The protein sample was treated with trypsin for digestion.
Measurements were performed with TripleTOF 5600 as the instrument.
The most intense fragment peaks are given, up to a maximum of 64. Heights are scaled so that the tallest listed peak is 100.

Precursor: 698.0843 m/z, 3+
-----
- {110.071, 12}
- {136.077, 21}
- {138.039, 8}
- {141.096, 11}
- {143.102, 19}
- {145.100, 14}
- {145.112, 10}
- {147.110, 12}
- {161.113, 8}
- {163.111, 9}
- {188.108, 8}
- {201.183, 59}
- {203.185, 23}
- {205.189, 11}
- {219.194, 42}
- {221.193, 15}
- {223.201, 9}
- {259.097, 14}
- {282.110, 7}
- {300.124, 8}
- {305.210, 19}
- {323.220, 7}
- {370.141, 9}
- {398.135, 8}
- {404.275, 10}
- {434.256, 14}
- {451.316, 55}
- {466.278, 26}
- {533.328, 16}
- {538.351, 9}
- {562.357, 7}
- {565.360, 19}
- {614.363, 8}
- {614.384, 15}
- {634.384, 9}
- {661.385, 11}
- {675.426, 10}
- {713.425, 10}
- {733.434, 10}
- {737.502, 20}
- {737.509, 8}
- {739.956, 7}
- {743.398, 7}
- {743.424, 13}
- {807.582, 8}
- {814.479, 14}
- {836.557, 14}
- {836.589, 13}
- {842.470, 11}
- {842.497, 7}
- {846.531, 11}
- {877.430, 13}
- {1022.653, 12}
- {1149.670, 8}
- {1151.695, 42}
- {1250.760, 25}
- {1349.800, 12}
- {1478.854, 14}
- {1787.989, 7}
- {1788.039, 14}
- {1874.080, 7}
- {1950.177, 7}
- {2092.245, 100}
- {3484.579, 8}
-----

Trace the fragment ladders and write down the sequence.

With a charge of 3+, the precursor at m/z 698.0843 amounts to 2091.231 Da as a neutral molecule.

For the y series, read from the C-terminus and start from water plus a proton (19.018):
y1 451.316: +432.298 = K(+304.21)
y2 614.384: +163.068 = Y
y3 743.424: +129.040 = E
y4 842.497: +99.073 = V
Delta (MH+ - last y): 1249.74 = a stretch that the mass alone does not identify

b series, read from the N-terminus, starting from a proton (1.007):
b1 737.509: +736.502 = K(+304.21) with the terminal +304.21
b2 836.589: +99.080 = V
b3 1022.653: +186.064 = W
b4 1151.695: +129.042 = E
b5 1250.760: +99.065 = V
b7 1478.854: +228.094 = a gap that could be D + L/I, or E + V, or M + P, or N + N
Spacing between the final b ion and MH+ minus water: 595.37 = a gap that could be K(+304.21) + Y

The matching sequence is [iTRAQ8plex]-K[iTRAQ8plex]VWEVVEYK[iTRAQ8plex], which has a calculated mass of 2091.250 Da.

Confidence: 0.99
Matched peaks:
136.077 Y immonium
305.210 intact tag
451.316 y1
614.384 y2
675.426 b6++
737.509 b1
739.956 b7++
743.424 y3
836.589 b2
842.497 y4
1022.653 b3
1151.695 b4
1250.760 b5
1478.854 b7
2092.245 precursor